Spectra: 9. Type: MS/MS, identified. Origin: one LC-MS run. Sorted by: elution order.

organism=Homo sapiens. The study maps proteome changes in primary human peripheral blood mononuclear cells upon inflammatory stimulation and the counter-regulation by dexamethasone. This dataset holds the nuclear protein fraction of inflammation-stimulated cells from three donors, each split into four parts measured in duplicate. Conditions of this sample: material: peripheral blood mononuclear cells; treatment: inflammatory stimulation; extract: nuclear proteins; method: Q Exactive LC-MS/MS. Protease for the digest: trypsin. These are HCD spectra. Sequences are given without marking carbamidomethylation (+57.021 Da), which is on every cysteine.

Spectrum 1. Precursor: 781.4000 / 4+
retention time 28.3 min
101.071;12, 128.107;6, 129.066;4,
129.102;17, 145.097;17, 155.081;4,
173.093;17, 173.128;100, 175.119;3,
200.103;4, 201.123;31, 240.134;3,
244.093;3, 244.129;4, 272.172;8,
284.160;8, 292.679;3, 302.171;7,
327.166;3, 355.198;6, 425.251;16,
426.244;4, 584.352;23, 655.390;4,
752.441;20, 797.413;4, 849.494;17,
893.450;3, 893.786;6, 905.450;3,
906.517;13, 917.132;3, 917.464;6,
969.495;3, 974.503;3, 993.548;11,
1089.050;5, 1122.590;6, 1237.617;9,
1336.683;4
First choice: TVTAAGAENIQQKTDEKVDESGPPAPSKPR as its M+1 isotope
ID confidence: good, 90%
Close rivals: nothing close
Monoisotopic mass: 3120.5687 Da | Bonds covered: 17 of 29 | Observed mass: 3121.571 Da (M+1 peak)
Peak identities: {"175.119": "y1", "272.172": "y2", "584.352": "y5", "292.679": "y5++", "655.390": "y6", "752.441": "y7", "849.494": "y8", "425.251": "y8++", "906.517": "y9", "993.548": "y10", "1122.590": "y11", "1237.617": "y12", "1336.683": "y13", "797.413": "y15++", "905.450": "y17++", "969.495": "y18++", "917.132": "y26+++", "201.123": "b2", "302.171": "b3", "893.450": "b17++", "1089.050": "y20-NH3++", "284.160": "b3-H2O", "355.198": "b4-H2O", "173.128": "a2", "129.066": "int AG", "145.097": "int TA-CO", "155.081": "int GP", "173.093": "int TA", "200.103": "int AAG", "244.093": "int EN", "244.129": "int TAA", "101.071": "imm Q", "917.464": "y26+++ M+1"}

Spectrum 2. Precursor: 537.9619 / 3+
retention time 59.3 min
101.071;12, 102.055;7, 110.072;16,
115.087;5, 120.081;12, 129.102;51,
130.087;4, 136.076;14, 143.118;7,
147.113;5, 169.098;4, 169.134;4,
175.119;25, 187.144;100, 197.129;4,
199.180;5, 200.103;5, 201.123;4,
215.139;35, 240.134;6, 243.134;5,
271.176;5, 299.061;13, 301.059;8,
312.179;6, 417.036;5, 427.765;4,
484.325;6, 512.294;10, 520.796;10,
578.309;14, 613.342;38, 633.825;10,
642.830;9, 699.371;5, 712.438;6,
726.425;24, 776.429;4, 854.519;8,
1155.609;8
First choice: TLIEN[Deamidated]GEKITSLHR
ID confidence: firm, 99%
Close rivals: nothing close
Monoisotopic mass: 1610.8628 Da | Bonds covered: 10 of 13 | Observed mass: 1610.864 Da
Peak identities: {"175.119": "y1", "312.179": "y2", "512.294": "y4", "613.342": "y5", "726.425": "y6", "854.519": "y7", "427.765": "y7++", "520.796": "y9++", "1155.609": "y10", "578.309": "y10++", "642.830": "y11++", "699.371": "y12++", "215.139": "b2", "633.825": "y11-H2O++", "197.129": "b2-H2O", "187.144": "a2", "201.123": "int SL", "243.134": "int IE", "102.055": "imm E", "110.072": "imm H"}

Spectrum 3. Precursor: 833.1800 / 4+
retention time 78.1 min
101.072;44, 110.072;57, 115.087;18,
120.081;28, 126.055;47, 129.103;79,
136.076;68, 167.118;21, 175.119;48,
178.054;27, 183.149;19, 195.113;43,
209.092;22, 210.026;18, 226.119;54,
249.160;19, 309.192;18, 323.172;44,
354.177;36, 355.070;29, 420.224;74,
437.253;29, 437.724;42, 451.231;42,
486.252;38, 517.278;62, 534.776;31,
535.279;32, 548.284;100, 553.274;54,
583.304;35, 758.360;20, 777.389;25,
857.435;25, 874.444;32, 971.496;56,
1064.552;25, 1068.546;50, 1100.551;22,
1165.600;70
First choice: APQQQPPPQQPPPPQPPPQQPPPPPSYSPAR as its M+1 isotope
ID confidence: good, 85%
Close rivals: nothing close
Monoisotopic mass: 3327.6789 Da | Bonds covered: 8 of 30 | Observed mass: 3328.691 Da (M+1 peak)
Peak identities: {"175.119": "y1", "777.389": "y7", "874.444": "y8", "437.724": "y8++", "971.496": "y9", "486.252": "y9++", "1068.546": "y10", "534.776": "y10++", "1165.600": "y11", "583.304": "y11++", "553.274": "b5", "1100.551": "b10", "323.172": "int QPP", "354.177": "int PQQ", "420.224": "int QPPP", "451.231": "int QQPP", "517.278": "int PPPPQ", "548.284": "int PPPQQ", "101.072": "imm Q", "136.076": "imm Y", "535.279": "y10++ M+1"}

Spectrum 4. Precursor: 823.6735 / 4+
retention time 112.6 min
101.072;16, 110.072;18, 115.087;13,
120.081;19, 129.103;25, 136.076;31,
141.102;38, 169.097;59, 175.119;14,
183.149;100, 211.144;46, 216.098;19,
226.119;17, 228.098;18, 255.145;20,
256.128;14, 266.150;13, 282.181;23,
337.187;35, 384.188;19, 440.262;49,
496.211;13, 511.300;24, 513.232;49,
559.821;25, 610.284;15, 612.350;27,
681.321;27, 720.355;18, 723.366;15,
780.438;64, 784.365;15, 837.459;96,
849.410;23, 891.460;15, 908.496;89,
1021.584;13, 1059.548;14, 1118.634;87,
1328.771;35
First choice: SSASQAGAAAGQGAPAPAPASQEPLPIAGPATAPAPR
ID confidence: good, 90%
Close rivals: nothing close
Monoisotopic mass: 3290.6644 Da | Bonds covered: 10 of 36 | Observed mass: 3290.665 Da
Peak identities: {"175.119": "y1", "440.262": "y4", "511.300": "y5", "612.350": "y6", "780.438": "y8", "837.459": "y9", "908.496": "y10", "1021.584": "y11", "1118.634": "y12", "559.821": "y12++", "1328.771": "y14", "255.145": "y2-NH3", "228.098": "b3-H2O", "784.365": "b10-H2O", "141.102": "int AP-CO", "169.097": "int AP", "183.149": "int PL-CO", "211.144": "int PL", "216.098": "int SQ", "226.119": "int GAP", "256.128": "int PAS", "266.150": "int PAP", "282.181": "int PIA", "337.187": "int APAP", "384.188": "int PASQ", "513.232": "int PASQE", "610.284": "int PASQEP", "101.072": "imm Q"}

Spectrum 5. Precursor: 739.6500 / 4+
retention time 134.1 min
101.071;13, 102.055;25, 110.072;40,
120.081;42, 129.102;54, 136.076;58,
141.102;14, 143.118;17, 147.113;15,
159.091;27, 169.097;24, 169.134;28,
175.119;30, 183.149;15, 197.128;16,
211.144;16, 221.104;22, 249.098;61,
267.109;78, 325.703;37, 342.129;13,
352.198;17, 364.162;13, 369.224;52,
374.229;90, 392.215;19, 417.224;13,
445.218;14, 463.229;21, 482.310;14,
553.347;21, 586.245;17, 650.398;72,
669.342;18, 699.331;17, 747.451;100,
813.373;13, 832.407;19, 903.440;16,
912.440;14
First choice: EHPVPLLPIRQTLPEDNEEPPALPPR as its M+1 isotope
ID confidence: good, 90%
Close rivals: nothing close
Monoisotopic mass: 2953.5662 Da | Bonds covered: 9 of 25 | Observed mass: 2954.571 Da (M+1 peak)
Peak identities: {"175.119": "y1", "369.224": "y3", "482.310": "y4", "553.347": "y5", "650.398": "y6", "325.703": "y6++", "747.451": "y7", "374.229": "y7++", "267.109": "b2", "364.162": "b3", "463.229": "b4", "352.198": "y3-NH3", "249.098": "b2-H2O", "445.218": "b4-H2O", "102.055": "a1", "141.102": "int PA-CO", "169.097": "int PA", "169.134": "int PV-CO", "183.149": "int PL-CO", "197.128": "int PV", "211.144": "int PL", "342.129": "int PED", "101.071": "imm Q", "110.072": "imm H"}

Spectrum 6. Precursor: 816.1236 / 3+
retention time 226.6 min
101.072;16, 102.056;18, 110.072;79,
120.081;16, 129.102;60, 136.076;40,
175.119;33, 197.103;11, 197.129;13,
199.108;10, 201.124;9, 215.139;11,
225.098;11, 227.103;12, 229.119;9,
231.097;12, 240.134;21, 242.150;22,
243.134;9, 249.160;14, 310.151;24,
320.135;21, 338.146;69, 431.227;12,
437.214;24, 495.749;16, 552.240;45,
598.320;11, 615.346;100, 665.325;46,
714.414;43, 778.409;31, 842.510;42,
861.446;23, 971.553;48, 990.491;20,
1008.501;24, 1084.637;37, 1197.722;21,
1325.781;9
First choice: [Acetyl]-ASHVDLLTELQLLEKVPTLER
ID confidence: firm, 99%
Close rivals: nothing close
Monoisotopic mass: 2445.3479 Da | Bonds covered: 14 of 20 | Observed mass: 2445.349 Da
Peak identities: {"175.119": "y1", "615.346": "y5", "714.414": "y6", "842.510": "y7", "971.553": "y8", "1084.637": "y9", "1197.722": "y10", "1325.781": "y11", "338.146": "b3", "437.214": "b4", "552.240": "b5", "665.325": "b6", "778.409": "b7", "1008.501": "b9", "598.320": "y5-NH3", "320.135": "b3-H2O", "861.446": "b8-H2O", "431.227": "b8-H2O++", "990.491": "b9-H2O", "495.749": "b9-H2O++", "310.151": "a3", "197.103": "int SH-CO", "197.129": "int VP", "199.108": "int PT", "201.124": "int DL-CO", "215.139": "int LT", "225.098": "int SH", "229.119": "int DL", "231.097": "int TE", "242.150": "int LQ", "243.134": "int EL", "101.072": "imm Q", "102.056": "imm E", "110.072": "imm H"}

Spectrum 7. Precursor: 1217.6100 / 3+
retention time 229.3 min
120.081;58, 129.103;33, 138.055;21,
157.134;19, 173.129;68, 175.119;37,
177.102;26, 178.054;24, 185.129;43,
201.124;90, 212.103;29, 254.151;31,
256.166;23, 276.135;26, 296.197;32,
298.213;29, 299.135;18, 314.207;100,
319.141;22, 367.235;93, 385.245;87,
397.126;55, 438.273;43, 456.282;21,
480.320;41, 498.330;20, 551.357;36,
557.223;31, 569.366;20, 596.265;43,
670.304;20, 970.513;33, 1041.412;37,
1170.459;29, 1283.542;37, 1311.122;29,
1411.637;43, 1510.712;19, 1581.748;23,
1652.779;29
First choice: SILALAFQANPNSEEIWLAAVKLESENDEYER as its M+1 isotope
ID confidence: good, 90%
Close rivals: nothing close
Monoisotopic mass: 3648.7948 Da | Bonds covered: 15 of 31 | Observed mass: 3649.808 Da (M+1 peak)
Peak identities: {"175.119": "y1", "596.265": "y4", "1041.412": "y8", "1170.459": "y9", "1283.542": "y10", "1411.637": "y11", "1510.712": "y12", "1581.748": "y13", "1652.779": "y14", "1311.122": "y22++", "201.124": "b2", "314.207": "b3", "385.245": "b4", "498.330": "b5", "569.366": "b6", "296.197": "b3-H2O", "367.235": "b4-H2O", "480.320": "b5-H2O", "551.357": "b6-H2O", "173.129": "a2", "157.134": "int LA-CO", "185.129": "int LA", "212.103": "int NP", "256.166": "int ALA", "276.135": "int FQ", "298.213": "int ILA", "299.135": "int PNS", "557.223": "int PNSEE", "670.304": "int PNSEEI", "120.081": "imm F"}

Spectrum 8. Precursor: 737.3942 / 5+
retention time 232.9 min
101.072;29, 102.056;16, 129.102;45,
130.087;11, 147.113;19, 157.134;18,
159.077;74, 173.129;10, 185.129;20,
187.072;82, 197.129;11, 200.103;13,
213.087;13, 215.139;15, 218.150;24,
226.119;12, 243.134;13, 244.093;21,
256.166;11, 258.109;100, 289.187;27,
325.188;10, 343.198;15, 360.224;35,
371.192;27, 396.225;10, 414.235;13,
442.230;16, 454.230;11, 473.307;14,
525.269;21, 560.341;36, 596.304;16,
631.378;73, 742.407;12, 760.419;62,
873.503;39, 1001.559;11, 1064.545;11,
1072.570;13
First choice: DAALATALGDKKSLEGDLEDLKDQIAQLEASLAAAK
ID confidence: good, 90%
Close rivals: nothing close
Monoisotopic mass: 3681.9313 Da | Bonds covered: 14 of 35 | Observed mass: 3681.935 Da
Peak identities: {"147.113": "y1", "218.150": "y2", "289.187": "y3", "360.224": "y4", "473.307": "y5", "560.341": "y6", "631.378": "y7", "760.419": "y8", "873.503": "y9", "1001.559": "y10", "187.072": "b2", "258.109": "b3", "371.192": "b4", "442.230": "b5", "129.102": "y1-H2O", "130.087": "y1-NH3", "343.198": "y4-NH3", "742.407": "y8-H2O", "525.269": "b6-H2O", "596.304": "b7-H2O", "159.077": "a2", "414.235": "a5", "157.134": "int AL-CO", "185.129": "int AL", "200.103": "int AQ", "215.139": "int LE-CO", "243.134": "int LE", "244.093": "int DQ", "256.166": "int AAL", "101.072": "imm Q", "102.056": "imm E"}

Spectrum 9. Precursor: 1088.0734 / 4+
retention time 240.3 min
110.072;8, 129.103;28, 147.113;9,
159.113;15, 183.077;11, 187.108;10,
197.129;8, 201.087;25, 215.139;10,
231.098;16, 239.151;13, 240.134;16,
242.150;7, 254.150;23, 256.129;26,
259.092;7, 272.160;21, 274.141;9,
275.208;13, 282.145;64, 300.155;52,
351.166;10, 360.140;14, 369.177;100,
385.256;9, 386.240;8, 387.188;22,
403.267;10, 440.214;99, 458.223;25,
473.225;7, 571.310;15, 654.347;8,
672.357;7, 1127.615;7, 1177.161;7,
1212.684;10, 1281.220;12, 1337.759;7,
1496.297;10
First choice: [Acetyl]-ASVSALTEELDSITSELHAVEIQIQELTERQQELIQKK
ID confidence: good, 90%
Close rivals: nothing close
Monoisotopic mass: 4348.2650 Da | Bonds covered: 15 of 37 | Observed mass: 4348.264 Da
Peak identities: {"147.113": "y1", "275.208": "y2", "403.267": "y3", "1127.615": "y18++", "1177.161": "y19++", "1212.684": "y20++", "1281.220": "y21++", "1337.759": "y22++", "1496.297": "y25++", "201.087": "b2", "300.155": "b3", "387.188": "b4", "458.223": "b5", "571.310": "b6", "672.357": "b7", "129.103": "y1-H2O", "385.256": "y3-H2O", "386.240": "y3-NH3", "183.077": "b2-H2O", "282.145": "b3-H2O", "369.177": "b4-H2O", "440.214": "b5-H2O", "654.347": "b7-H2O", "272.160": "a3", "159.113": "int SV-CO", "187.108": "int SV", "197.129": "int LT-H2O", "215.139": "int LT", "231.098": "int TE", "242.150": "int IQ", "256.129": "int SVS-H2O", "259.092": "int EE", "274.141": "int SVS", "360.140": "int TEE", "473.225": "int LTEE", "110.072": "imm H"}